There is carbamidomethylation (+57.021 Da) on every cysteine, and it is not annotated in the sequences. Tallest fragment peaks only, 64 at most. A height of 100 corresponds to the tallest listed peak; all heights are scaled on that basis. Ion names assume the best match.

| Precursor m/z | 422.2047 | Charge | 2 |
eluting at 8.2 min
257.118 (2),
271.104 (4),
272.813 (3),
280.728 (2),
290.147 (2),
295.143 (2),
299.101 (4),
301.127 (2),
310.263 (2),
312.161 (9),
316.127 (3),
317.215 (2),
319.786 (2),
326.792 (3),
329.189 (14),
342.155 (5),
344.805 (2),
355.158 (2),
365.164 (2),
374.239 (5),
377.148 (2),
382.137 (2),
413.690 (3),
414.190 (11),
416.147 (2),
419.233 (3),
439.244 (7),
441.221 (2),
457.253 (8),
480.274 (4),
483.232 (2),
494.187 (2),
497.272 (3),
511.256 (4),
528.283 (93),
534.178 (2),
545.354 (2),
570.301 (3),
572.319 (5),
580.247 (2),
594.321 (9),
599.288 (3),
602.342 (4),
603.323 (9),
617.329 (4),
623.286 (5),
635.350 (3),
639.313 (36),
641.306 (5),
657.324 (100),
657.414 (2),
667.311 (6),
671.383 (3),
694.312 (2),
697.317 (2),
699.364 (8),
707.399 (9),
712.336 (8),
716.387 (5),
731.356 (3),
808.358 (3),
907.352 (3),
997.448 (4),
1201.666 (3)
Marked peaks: 329.189 [y3]; 528.283 [y5]; 657.324 [y6]; 316.127 [b2]; 312.161 [y3-NH3]; 511.256 [y5-NH3]; 639.313 [y6-H2O]; 413.690 [precursor-NH3++]
Best candidate: WEAQPGR
How sure: 98%
Modifications: none
Calculated monoisotopic mass: 842.4035 Da
Share of listed intensity explained: 56%
Cleavages seen: 3 of 6
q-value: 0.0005
Source protein: FAD-binding FR-type domain-containing protein (PDIGIT_LOCUS5382, A0A9W4XKY4)
Residues: 460-466
Taxon: Periconia digitata
Measured neutral mass: 842.395 Da
Order not fixed by the main ion series: A3-Q4, P5-R7

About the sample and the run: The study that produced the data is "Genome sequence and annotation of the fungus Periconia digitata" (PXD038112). The biological material was derived from Periconia digitata. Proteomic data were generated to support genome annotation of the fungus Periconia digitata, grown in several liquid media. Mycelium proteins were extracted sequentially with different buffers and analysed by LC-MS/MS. Sample conditions: strain: Y3 (CNCM I-4278); material: mycelium. Protein cleavage by trypsin. MS used: timsTOF Pro.